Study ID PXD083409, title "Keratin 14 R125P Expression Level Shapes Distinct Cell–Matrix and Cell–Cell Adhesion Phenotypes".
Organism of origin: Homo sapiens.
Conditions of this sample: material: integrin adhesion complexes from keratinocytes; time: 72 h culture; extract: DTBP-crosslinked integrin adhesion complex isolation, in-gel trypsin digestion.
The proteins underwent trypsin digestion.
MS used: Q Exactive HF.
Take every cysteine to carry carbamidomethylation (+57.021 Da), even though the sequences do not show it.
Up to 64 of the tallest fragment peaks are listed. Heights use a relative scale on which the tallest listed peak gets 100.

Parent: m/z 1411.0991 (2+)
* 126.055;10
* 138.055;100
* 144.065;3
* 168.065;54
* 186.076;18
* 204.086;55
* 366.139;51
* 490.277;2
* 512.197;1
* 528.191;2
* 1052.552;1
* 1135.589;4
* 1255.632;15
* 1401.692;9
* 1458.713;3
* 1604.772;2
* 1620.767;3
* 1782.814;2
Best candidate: unknown
Measured neutral mass: 2820.184 Da